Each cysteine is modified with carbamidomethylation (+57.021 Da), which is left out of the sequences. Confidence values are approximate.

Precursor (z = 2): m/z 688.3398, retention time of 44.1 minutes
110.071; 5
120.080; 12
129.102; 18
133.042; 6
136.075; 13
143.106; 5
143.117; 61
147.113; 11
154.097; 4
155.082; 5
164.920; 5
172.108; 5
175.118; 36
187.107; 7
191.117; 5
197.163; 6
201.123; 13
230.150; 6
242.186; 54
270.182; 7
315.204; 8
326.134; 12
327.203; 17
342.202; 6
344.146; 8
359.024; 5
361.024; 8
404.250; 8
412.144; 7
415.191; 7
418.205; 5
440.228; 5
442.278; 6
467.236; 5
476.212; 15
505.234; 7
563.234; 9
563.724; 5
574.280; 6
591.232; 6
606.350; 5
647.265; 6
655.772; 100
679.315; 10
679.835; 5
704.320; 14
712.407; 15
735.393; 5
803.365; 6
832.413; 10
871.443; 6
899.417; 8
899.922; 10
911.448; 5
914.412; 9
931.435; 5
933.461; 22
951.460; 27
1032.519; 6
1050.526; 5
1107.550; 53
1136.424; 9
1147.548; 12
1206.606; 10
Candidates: {"EVDVTKLDGEDR": "99%"}
Monoisotopic mass: 1374.6627 Da | Bond coverage: 8 of 11
Ions assigned:
175.12  y1
476.21  y4
591.23  y5
704.32  y6
832.41  y7
933.46  y8
467.24  y8++
1032.52  y9
1147.55  y10
574.28  y10++
344.15  b3
326.13  b3-H2O
201.12  a2
679.84  prec-NH3++

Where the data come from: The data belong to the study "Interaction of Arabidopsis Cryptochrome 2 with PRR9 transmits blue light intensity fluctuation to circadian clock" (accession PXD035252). Organism: Arabidopsis thaliana. Recorded for this sample: genotype: PRR9:PRR9-GFP transgenic; material: seedlings; treatment: blue light 40 µmol m-2 s-1; time: 5 h blue light from ZT0 (ZT5); medium: MS medium with 3% sucrose; extract: GFP-Trap immunoprecipitation of PRR9-GFP, on-bead trypsin digest. Digestion of the proteins employed trypsin. Spectra were acquired by HCD fragmentation; the instrument was Orbitrap Fusion Lumos.